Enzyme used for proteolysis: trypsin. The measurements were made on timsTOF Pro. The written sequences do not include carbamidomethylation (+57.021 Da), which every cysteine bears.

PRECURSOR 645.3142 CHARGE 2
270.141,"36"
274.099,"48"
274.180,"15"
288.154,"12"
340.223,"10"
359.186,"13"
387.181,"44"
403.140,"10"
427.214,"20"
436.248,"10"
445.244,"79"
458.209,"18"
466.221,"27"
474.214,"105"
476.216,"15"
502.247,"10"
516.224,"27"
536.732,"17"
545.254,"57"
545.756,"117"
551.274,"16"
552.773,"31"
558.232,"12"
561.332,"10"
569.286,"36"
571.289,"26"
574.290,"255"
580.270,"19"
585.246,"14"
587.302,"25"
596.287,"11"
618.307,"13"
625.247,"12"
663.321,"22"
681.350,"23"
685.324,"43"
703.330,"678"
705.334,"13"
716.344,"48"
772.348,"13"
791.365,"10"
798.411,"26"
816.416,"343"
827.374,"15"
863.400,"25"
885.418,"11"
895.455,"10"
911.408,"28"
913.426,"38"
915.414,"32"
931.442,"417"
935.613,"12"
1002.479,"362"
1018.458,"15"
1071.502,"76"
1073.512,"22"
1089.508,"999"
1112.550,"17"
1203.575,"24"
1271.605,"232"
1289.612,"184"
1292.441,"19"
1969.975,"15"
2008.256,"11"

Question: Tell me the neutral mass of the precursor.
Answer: Mass (neutral) 1288.614 Da, computed as (m/z − 1.00728) × 2.

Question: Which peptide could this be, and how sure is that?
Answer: SISADIEENGVR (confidence 0.99)

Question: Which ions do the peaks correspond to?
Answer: b3-H2O+ = 270.14 | internal-SAD = 274.10 | y2+ = 274.18 | b3+ = 288.15 | b4+ = 359.19 | y4+ = 445.24 | y8++ = 466.22 | b5+ = 474.21 | y10++ = 545.25 | b6-H2O+ = 569.29 | y5+ = 574.29 | b6+ = 587.30 | y6-H2O+ = 685.32 | y6+ = 703.33 | b7+ = 716.34 | y7-H2O+ = 798.41 | y7+ = 816.42 | b8-H2O+ = 827.37 | y8-H2O+ = 913.43 | y8+ = 931.44 | y9+ = 1002.48 | y10-H2O+ = 1071.50 | y10+ = 1089.51